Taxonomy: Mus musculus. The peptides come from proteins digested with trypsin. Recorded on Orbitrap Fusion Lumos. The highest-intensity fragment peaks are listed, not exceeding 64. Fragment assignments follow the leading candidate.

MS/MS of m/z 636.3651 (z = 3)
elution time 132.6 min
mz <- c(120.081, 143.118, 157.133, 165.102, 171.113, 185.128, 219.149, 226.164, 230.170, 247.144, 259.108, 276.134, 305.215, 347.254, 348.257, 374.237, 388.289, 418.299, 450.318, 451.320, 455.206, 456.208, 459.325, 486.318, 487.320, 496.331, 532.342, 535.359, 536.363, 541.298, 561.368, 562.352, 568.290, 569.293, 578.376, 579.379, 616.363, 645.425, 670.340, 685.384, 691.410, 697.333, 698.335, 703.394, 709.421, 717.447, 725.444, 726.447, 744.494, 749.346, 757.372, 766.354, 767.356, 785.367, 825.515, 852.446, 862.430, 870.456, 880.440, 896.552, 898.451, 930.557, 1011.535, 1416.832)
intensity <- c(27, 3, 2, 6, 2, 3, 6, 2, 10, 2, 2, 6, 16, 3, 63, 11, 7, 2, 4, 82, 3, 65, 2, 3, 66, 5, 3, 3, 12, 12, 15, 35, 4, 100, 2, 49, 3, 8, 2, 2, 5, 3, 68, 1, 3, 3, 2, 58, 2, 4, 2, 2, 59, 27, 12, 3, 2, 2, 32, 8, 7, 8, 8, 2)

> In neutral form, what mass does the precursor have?
A neutral mass of 1906.073 Da follows from (m/z − 1.00728) × 3.

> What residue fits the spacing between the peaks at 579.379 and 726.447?
The gap amounts to 147.068; the matching residue is phenylalanine (F) at residue mass 147.068.

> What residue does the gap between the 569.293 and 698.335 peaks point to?
gap=129.042; residue=glutamate (E); residue mass=129.043

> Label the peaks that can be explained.
| m/z | ion |
|---|---|
| 451.320 | y1 +K(+304.21) |
| 226.164 | y1++ |
| 579.379 | y2 +Q |
| 726.447 | y3 +F |
| 825.515 | y4 +V |
| 896.552 | y5 +A |
| 456.208 | b1 +(+304.21)-C(+47.98) |
| 569.293 | b2 +I |
| 698.335 | b3 +E |
| 785.367 | b4 +S |
| 898.451 | b5 +L |
| 1011.535 | b6 +I |
| 561.368 | y2-H2O |
| 562.352 | y2-NH3 |
| 709.421 | y3-NH3 |
| 767.356 | b4-H2O |
| 880.440 | b5-H2O |
| 541.298 | a2 |
| 670.340 | a3 |
| 757.372 | a4 |
| 870.456 | a5 |
| 143.118 | internal AV-CO |
| 157.133 | internal IA-CO |
| 171.113 | internal AV |
| 185.128 | internal IA |
| 219.149 | internal VF-CO |
| 247.144 | internal VF |
| 276.134 | internal FQ |
| 120.081 | immonium F |
| 305.215 | tag ion |

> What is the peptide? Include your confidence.
(+304.21)-C(+47.98)IESLIAVFQK(+304.21), strong